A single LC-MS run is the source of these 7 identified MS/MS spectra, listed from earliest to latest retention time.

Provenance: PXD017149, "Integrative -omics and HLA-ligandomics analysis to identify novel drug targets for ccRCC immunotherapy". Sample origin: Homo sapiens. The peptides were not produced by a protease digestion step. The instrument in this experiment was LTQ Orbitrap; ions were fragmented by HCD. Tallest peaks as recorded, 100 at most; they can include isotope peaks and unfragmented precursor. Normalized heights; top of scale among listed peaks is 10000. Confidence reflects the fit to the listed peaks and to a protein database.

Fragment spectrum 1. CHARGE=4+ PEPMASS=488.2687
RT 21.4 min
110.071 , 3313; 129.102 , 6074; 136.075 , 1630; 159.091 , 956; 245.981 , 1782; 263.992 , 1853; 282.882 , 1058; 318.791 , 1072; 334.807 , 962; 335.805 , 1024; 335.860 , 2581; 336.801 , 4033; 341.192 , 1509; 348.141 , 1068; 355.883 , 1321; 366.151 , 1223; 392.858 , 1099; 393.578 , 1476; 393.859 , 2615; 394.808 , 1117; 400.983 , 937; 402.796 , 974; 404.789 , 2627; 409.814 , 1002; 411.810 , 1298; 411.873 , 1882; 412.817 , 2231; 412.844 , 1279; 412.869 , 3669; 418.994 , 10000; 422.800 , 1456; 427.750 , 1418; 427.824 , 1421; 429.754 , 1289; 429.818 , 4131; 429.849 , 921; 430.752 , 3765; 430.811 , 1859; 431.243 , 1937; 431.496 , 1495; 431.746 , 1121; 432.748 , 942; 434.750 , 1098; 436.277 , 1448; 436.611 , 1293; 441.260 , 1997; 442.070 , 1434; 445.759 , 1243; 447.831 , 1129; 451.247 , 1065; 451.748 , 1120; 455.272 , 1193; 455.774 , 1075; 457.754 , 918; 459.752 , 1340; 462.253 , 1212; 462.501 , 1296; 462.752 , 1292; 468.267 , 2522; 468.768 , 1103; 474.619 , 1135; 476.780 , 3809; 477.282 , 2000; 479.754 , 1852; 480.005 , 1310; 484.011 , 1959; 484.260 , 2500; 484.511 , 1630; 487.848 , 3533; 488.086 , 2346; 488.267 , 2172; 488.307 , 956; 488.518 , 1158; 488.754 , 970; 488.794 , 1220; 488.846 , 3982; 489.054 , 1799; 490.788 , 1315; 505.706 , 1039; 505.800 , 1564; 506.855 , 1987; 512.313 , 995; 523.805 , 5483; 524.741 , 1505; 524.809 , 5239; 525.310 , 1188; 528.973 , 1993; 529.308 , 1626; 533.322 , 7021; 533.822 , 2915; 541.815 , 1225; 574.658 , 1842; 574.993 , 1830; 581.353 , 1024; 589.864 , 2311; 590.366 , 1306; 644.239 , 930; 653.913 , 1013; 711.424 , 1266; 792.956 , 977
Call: NNHYDKILAHSRIRGR (99%)
Share of listed intensity explained: 34%
Protein: Periostin (POSTN, Q15063)
Precursor neutral mass: 1949.046 Da
Fragment ions:
  441.260 y7++
  476.780 y8++ +A
  533.322 y9++ +L
  355.883 y9+++
  589.864 y10++ +I
  393.578 y10+++
  653.913 y11++ +K
  436.277 y11+++
  711.424 y12++ +D
  474.619 y12+++
  792.956 y13++ +Y
  528.973 y13+++
  574.658 y14+++ +H
  431.243 y14++++
  366.151 b3 +NNH
  644.239 b5 +YD
  468.267 y8-NH3++
  581.353 y10-NH3++
  348.141 b3-H2O
  484.011 parent-NH3++++
  488.267 parent++++
  110.071 imm(H)
  136.075 imm(Y)
  431.496 y14++++ iso1
  431.746 y14++++ iso2
  436.611 y11+++ iso1
  468.768 y8-NH3++ iso1
  477.282 y8++ iso1
  484.260 parent-NH3++++ iso1
  484.511 parent-NH3++++ iso2
  488.518 parent++++ iso1
  529.308 y13+++ iso1
  533.822 y9++ iso1
  574.993 y14+++ iso1
  590.366 y10++ iso1

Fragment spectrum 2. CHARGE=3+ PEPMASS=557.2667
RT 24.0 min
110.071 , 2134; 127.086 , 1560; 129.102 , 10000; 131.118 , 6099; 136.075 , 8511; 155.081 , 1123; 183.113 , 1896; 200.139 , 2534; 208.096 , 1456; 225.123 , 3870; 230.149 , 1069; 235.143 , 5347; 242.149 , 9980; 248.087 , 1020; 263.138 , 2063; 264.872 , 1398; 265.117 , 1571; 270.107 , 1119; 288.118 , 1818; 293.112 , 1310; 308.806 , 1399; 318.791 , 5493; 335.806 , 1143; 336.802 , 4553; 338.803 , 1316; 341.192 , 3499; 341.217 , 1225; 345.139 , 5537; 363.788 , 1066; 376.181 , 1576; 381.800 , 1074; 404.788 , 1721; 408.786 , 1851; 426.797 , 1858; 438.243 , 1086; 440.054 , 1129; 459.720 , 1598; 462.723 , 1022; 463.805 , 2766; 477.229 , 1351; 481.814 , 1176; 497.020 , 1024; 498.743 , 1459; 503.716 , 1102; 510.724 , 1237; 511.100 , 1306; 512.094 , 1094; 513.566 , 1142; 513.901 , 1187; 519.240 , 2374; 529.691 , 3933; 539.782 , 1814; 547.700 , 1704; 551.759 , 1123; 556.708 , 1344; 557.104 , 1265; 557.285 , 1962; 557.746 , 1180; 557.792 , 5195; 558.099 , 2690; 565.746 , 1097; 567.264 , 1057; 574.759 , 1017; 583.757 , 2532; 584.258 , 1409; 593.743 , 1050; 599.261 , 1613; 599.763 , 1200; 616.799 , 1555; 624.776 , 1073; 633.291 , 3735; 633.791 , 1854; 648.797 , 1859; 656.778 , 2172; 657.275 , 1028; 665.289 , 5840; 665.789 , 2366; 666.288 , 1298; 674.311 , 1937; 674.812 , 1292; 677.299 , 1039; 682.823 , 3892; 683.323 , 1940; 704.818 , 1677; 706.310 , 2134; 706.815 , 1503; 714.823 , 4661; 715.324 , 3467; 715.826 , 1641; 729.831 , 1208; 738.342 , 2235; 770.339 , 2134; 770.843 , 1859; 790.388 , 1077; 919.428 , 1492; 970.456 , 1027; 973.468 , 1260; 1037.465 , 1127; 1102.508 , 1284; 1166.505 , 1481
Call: IQVYEGERAM[+15.9949]TKDN (99%)
Share of listed intensity explained: 38%
Precursor neutral mass: 1668.778 Da
Fragment ions:
  248.087 y2 +DN
  376.181 y3 +K
  477.229 y4 +T
  1037.465 y9
  519.240 y9++
  1166.505 y10 +E
  583.757 y10++
  665.289 y11++ +Y
  714.823 y12++ +V
  242.149 b2 +IQ
  341.217 b3 +V
  973.468 y9-CH4SO
  510.724 y9-NH3++
  1102.508 y10-CH4SO
  551.759 y10-CH4SO++
  633.291 y11-CH4SO++
  656.778 y11-NH3++
  682.823 y12-CH4SO++
  706.310 y12-NH3++
  770.339 y13-NH3++
  225.123 b2-NH3
  136.075 imm(Y)
  584.258 y10++ iso1
  633.791 y11-CH4SO++ iso1
  657.275 y11-NH3++ iso1
  665.789 y11++ iso1
  666.288 y11++ iso2
  683.323 y12-CH4SO++ iso1
  706.815 y12-NH3++ iso1
  715.324 y12++ iso1
  715.826 y12++ iso2
  770.843 y13-NH3++ iso1

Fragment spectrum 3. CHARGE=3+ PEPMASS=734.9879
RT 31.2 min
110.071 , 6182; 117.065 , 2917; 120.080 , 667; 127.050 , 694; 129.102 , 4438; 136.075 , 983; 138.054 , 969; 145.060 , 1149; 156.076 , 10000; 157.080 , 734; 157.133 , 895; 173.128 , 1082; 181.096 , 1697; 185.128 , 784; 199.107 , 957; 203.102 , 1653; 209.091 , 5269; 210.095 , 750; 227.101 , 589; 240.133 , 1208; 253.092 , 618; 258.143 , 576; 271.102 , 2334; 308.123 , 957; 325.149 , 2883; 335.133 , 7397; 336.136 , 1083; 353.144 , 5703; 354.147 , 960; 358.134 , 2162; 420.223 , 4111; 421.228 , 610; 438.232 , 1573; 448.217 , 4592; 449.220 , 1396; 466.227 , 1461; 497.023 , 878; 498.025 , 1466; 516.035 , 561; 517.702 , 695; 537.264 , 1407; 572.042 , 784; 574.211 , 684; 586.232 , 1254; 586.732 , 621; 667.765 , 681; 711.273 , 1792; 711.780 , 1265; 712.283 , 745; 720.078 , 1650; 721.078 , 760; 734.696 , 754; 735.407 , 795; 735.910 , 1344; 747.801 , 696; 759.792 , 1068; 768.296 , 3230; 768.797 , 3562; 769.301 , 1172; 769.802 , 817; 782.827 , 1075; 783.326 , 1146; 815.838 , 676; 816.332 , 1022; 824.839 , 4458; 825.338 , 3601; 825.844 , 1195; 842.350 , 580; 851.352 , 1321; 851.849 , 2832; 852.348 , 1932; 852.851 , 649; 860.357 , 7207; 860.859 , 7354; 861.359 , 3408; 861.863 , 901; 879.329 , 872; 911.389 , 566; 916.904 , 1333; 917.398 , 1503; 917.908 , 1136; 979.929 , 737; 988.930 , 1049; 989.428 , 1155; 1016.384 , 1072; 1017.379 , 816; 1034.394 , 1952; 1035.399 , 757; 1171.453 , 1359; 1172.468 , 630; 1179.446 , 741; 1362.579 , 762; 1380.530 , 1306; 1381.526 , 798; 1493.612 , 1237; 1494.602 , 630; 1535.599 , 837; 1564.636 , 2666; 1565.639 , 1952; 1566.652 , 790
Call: EPGSIALNSYHSRNCSESDH (99%)
Share of listed intensity explained: 66%
Protein: Interferon gamma receptor 1 (IFNGR1, P15260)
Precursor neutral mass: 2201.942 Da
Fragment ions:
  156.076 y1 +H
  271.102 y2 +D
  358.134 y3 +S
  574.211 y5 +SE
  1034.394 y9
  517.702 y9++
  1171.453 y10 +H
  586.232 y10++
  667.765 y11++ +Y
  711.273 y12++ +S
  1535.599 y13 +N
  768.296 y13++
  824.839 y14++ +L
  860.357 y15++ +A
  916.904 y16++ +I
  988.930 y18++ +GS
  227.101 b2 +EP
  253.092 y2-H2O
  127.050 y2-H2O++
  1016.384 y9-H2O
  759.792 y13-NH3++
  815.838 y14-H2O++
  816.332 y14-NH3++
  851.352 y15-H2O++
  851.849 y15-NH3++
  979.929 y18-H2O++
  209.091 b2-H2O
  353.144 b4-H2O
  466.227 b5-H2O
  537.264 b6-H2O
  199.107 a2
  117.065 internal-GS-CO
  145.060 internal-GS
  157.133 internal-IA-CO
  185.128 internal-IA
  240.133 internal-GSI-H2O
  258.143 internal-GSI
  110.071 imm(H)
  136.075 imm(Y)
  157.080 y1 iso1
  210.095 b2-H2O iso1
  354.147 b4-H2O iso1
  586.732 y10++ iso1
  711.780 y12++ iso1
  712.283 y12++ iso2
  768.797 y13++ iso1
  769.301 y13++ iso2
  769.802 y13++ iso3
  825.338 y14++ iso1
  825.844 y14++ iso2
  852.348 y15-NH3++ iso1
  852.851 y15-NH3++ iso2
  860.859 y15++ iso1
  861.359 y15++ iso2
  861.863 y15++ iso3
  917.398 y16++ iso1
  917.908 y16++ iso2
  989.428 y18++ iso1
  1017.379 y9-H2O iso1
  1035.399 y9 iso1

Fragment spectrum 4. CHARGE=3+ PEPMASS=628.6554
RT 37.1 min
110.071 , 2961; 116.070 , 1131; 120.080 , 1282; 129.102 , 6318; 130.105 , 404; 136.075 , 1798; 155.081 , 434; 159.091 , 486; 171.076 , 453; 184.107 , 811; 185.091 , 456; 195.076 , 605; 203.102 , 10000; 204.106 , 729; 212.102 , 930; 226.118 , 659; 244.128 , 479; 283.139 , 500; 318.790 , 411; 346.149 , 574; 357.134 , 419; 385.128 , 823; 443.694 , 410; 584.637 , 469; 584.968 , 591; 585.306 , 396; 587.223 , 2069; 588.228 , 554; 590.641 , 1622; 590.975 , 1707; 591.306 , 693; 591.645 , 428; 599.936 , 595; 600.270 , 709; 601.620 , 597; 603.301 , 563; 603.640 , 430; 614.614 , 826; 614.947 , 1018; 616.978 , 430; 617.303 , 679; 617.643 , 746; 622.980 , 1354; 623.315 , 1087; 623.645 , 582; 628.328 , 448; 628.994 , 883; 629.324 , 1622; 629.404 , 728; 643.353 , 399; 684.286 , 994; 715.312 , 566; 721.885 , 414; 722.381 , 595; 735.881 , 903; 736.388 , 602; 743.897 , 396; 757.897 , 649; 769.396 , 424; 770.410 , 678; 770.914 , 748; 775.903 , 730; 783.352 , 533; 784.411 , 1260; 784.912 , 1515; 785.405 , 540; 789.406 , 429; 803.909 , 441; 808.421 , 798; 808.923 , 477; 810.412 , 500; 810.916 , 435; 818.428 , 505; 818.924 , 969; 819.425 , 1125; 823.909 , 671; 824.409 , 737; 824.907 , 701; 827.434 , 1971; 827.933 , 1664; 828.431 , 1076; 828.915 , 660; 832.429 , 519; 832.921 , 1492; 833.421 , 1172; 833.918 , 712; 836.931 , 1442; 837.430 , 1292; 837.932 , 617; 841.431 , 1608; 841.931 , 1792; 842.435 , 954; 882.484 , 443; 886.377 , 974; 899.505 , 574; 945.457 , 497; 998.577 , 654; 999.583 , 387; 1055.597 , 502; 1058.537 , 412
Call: NPGTFRILVGNKGCSHPS (99%)
Share of listed intensity explained: 50%
Protein: von Willebrand factor (VWF, P04275)
Precursor neutral mass: 1882.944 Da
Fragment ions:
  203.102 y2 +PS
  587.223 y6
  715.312 y7 +K
  886.377 y9 +GN
  443.694 y9++
  757.897 y14++
  808.421 y15++ +T
  836.931 y16++ +G
  590.641 y17+++ +P
  212.102 b2 +NP
  899.505 b8
  998.577 b9 +V
  1055.597 b10 +G
  841.431 b16++
  185.091 y2-H2O
  195.076 b2-NH3
  769.396 b7-NH3
  882.484 b8-NH3
  832.429 b16-H2O++
  832.921 b16-NH3++
  184.107 a2
  622.980 parent-NH3+++
  155.081 internal-PG
  385.128 internal-GCSH
  110.071 imm(H)
  120.080 imm(F)
  204.106 y2 iso1
  588.228 y6 iso1
  590.975 y17+++ iso1
  591.306 y17+++ iso2
  591.645 y17+++ iso3
  623.315 parent-NH3+++ iso1
  623.645 parent-NH3+++ iso2
  808.923 y15++ iso1
  833.421 b16-NH3++ iso1
  833.918 b16-NH3++ iso2
  837.430 y16++ iso1
  837.932 y16++ iso2
  841.931 b16++ iso1
  842.435 b16++ iso2
  999.583 b9 iso1

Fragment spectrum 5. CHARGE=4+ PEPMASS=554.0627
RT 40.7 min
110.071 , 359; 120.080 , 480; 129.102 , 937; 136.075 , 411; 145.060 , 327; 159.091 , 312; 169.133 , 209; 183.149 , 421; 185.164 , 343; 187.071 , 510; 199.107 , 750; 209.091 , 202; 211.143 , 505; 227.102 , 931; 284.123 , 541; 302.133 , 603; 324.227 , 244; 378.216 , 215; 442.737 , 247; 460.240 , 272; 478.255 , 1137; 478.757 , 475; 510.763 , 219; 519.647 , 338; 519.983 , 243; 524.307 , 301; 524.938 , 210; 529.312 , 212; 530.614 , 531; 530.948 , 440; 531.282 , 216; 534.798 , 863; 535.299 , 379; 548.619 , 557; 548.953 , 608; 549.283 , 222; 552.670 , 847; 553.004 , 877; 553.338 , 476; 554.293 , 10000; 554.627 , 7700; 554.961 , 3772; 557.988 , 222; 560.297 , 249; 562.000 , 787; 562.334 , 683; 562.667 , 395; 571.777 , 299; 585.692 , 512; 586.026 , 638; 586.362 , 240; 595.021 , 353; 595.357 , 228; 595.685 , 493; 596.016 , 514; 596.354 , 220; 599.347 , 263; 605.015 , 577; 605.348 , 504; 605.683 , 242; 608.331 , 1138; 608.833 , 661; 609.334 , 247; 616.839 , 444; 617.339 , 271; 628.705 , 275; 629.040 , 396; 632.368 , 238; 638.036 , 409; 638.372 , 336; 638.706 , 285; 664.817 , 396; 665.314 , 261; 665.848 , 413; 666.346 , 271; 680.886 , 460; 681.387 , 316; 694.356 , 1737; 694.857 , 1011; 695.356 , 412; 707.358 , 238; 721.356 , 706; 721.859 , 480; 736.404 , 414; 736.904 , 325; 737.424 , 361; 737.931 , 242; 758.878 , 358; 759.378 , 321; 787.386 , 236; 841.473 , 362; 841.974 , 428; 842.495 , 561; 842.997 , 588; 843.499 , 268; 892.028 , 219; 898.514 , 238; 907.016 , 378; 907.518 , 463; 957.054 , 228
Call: VPEHGRKDTVIKPLLVEPEG (99%)
Share of listed intensity explained: 19%
Protein: Alpha-2-macroglobulin (A2M, P01023)
Precursor neutral mass: 2212.222 Da
Fragment ions:
  302.133 y3 +PEG
  460.240 b8++
  510.763 b9++ +T
  560.297 b10++ +V
  616.839 b11++ +I
  680.886 b12++ +K
  524.307 b14+++ +PL
  842.495 b15++ +L
  562.000 b15+++
  892.028 b16++ +V
  595.021 b16+++
  638.036 b17+++ +E
  187.071 y2-H2O
  284.123 y3-H2O
  608.331 b11-NH3++
  169.133 a2
  324.227 internal-PLL
  110.071 imm(H)
  562.334 b15+++ iso1
  562.667 b15+++ iso2
  595.357 b16+++ iso1
  608.833 b11-NH3++ iso1
  609.334 b11-NH3++ iso2
  617.339 b11++ iso1
  638.372 b17+++ iso1
  638.706 b17+++ iso2
  681.387 b12++ iso1
  842.997 b15++ iso1
  843.499 b15++ iso2

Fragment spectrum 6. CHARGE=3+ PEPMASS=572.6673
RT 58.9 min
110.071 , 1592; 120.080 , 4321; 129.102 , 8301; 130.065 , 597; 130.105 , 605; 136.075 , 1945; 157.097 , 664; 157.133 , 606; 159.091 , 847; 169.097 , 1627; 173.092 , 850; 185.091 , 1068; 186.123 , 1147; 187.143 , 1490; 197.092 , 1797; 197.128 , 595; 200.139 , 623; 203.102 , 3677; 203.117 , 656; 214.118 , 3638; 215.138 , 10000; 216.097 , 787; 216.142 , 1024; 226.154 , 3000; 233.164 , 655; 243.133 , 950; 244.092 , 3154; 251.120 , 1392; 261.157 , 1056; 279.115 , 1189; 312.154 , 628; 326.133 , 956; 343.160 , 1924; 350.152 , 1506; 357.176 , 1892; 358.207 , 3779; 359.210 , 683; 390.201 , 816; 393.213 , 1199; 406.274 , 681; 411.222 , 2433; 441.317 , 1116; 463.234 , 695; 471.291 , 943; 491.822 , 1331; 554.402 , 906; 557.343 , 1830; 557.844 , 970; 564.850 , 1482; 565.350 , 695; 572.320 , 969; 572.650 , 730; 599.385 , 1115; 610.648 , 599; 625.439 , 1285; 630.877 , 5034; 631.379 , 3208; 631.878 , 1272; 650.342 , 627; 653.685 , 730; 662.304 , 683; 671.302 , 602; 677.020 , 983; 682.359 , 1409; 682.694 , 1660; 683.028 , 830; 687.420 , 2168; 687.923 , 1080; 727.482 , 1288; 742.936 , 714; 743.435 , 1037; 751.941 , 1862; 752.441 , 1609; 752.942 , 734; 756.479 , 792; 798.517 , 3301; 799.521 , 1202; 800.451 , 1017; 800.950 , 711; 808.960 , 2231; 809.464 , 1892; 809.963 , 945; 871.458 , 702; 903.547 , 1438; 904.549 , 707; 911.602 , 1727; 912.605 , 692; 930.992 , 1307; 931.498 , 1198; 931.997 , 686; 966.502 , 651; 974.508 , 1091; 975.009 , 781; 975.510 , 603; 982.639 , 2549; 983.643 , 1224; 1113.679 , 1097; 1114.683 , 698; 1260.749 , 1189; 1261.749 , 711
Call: VNEIFMAIAKKLPKN (99%)
Share of listed intensity explained: 49%
Precursor neutral mass: 1714.980 Da
Fragment ions:
  261.157 y2 +KN
  358.207 y3 +P
  471.291 y4 +L
  599.385 y5 +K
  727.482 y6 +K
  798.517 y7 +A
  911.602 y8 +I
  982.639 y9 +A
  491.822 y9++
  1113.679 y10 +M
  557.343 y10++
  1260.749 y11 +F
  630.877 y11++
  687.420 y12++ +I
  751.941 y13++ +E
  808.960 y14++ +N
  214.118 b2 +VN
  343.160 b3 +E
  742.936 y13-H2O++
  800.451 y14-NH3++
  197.092 b2-NH3
  326.133 b3-NH3
  186.123 a2
  350.152 internal-FMA
  357.176 internal-NEI
  390.201 internal-EIF
  441.317 internal-IAKK
  463.234 internal-IFMA
  120.080 imm(F)
  359.210 y3 iso1
  557.844 y10++ iso1
  631.379 y11++ iso1
  631.878 y11++ iso2
  687.923 y12++ iso1
  743.435 y13-H2O++ iso1
  752.441 y13++ iso1
  752.942 y13++ iso2
  799.521 y7 iso1
  800.950 y14-NH3++ iso1
  809.464 y14++ iso1
  809.963 y14++ iso2
  912.605 y8 iso1
  983.643 y9 iso1
  1114.683 y10 iso1
  1261.749 y11 iso1

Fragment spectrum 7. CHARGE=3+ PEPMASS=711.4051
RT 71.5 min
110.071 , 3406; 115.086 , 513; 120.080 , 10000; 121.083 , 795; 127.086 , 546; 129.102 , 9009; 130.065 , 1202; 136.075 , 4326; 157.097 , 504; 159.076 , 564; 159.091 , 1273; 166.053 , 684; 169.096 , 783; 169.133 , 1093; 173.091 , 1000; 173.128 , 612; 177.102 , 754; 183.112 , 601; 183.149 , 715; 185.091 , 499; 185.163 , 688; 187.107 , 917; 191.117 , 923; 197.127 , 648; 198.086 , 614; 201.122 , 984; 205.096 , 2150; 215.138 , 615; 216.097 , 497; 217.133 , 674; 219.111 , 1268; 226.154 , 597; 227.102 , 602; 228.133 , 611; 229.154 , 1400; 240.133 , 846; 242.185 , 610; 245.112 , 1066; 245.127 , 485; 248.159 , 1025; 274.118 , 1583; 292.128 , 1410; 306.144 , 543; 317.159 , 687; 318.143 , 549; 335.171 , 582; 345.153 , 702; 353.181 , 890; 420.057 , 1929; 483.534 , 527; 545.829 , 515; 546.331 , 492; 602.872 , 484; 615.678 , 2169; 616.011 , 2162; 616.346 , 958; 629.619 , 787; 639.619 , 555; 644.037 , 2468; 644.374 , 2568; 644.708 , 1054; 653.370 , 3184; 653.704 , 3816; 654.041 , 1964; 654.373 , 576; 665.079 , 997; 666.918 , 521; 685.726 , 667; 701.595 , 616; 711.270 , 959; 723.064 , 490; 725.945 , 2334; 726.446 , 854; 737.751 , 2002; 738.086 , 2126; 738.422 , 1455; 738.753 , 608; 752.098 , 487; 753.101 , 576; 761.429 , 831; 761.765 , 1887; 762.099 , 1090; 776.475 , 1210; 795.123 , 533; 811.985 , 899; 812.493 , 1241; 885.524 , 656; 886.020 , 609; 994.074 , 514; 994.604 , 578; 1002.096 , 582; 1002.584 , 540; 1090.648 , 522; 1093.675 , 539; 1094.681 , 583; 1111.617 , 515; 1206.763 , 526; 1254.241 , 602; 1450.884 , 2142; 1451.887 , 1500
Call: FGSAFATPFLVVRHQLLKT (99%)
Share of listed intensity explained: 32%
Protein: Cytochrome c oxidase subunit 7C, mitochondrial (COX7C, P15954)
Precursor neutral mass: 2131.193 Da
Fragment ions:
  248.159 y2 +KT
  994.604 y8
  1093.675 y9 +V
  1206.763 y10 +L
  1450.884 y12 +PF
  725.945 y12++
  776.475 y13++ +T
  811.985 y14++ +A
  885.524 y15++ +F
  205.096 b2 +FG
  292.128 b3 +S
  229.154 y4-NH3++
  274.118 b3-H2O
  345.153 b4-H2O
  177.102 a2
  198.086 internal-GSA-H2O
  216.097 internal-GSA
  306.144 internal-SAF
  110.071 imm(H)
  120.080 imm(F)
  121.083 imm(F) iso1
  726.446 y12++ iso1
  812.493 y14++ iso1
  886.020 y15++ iso1
  1094.681 y9 iso1
  1451.887 y12 iso1